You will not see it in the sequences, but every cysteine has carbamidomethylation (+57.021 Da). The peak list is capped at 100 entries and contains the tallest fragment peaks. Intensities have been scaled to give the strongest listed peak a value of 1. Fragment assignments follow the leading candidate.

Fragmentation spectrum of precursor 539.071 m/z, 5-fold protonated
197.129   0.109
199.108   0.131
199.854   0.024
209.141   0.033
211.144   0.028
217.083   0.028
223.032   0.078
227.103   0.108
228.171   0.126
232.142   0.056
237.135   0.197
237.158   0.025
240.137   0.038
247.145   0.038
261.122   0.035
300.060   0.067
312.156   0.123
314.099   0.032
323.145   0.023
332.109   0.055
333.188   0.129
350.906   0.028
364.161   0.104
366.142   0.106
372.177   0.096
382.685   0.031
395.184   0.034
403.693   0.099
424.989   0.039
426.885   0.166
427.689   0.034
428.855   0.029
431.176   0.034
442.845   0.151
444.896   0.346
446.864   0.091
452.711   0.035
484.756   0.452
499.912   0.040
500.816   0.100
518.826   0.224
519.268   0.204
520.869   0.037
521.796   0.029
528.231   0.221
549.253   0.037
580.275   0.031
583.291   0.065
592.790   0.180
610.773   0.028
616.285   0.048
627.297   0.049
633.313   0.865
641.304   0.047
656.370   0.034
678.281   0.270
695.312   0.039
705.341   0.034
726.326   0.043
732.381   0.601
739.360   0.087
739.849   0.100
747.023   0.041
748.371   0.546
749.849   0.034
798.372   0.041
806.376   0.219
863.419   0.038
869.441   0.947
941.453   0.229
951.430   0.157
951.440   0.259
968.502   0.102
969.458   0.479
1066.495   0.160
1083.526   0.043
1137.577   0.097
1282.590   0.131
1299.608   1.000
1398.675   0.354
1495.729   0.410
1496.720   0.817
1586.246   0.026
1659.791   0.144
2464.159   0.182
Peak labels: y2 = 232.142; y3 = 333.188; y4 = 519.268; y5 = 633.313; y6 = 732.381; y7 = 869.441; y8 = 968.502; y8++ = 484.756; y9 = 1083.526; y10++ = 592.790; y11 = 1299.608; y12 = 1398.675; y13 = 1495.729; y13++ = 748.371; y21 = 2464.159; b2 = 228.171; y5-NH3 = 616.285; y9-NH3 = 1066.495; y11-NH3 = 1282.590; y11-H2O++ = 641.304; y13-H2O++ = 739.360; y13-NH3++ = 739.849; b2-NH3 = 211.144; internal-PV = 197.129; internal-PE-CO = 199.108; internal-VH-CO = 209.141; internal-DT = 217.083; internal-PE = 227.103; internal-VH = 237.135; internal-YP = 261.122; internal-PVD = 312.156; internal-DTD-H2O = 314.099; internal-HAN = 323.145; internal-DTD = 332.109; internal-PEH = 364.161; internal-VDTD = 431.176; internal-PVDTD = 528.231; internal-PVDTDV = 627.297; internal-PEHANE = 678.281
Suggested sequence: VKPEHANEKYPVDTDVHVNWTGR - 99%
Modified residues: none; Matched intensity: 63%; Bonds covered: 13 of 22; Precursor neutral mass: 2690.319 Da; Residues whose order the peaks leave open: V1-K2, P3-Y10, G22-R23

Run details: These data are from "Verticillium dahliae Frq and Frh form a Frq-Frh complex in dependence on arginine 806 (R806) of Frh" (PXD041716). Species of origin: Verticillium dahliae JR2. Experimental condition: strain: JR2; material: mycelium; medium: simulated xylem medium; time: 2 days; extract: GFP pull-down eluate. Protein digestion was performed with trypsin. The instrument was Q Exactive HF. Multiply charged fragments may be listed at their singly charged m/z, since the data were charge-deconvoluted.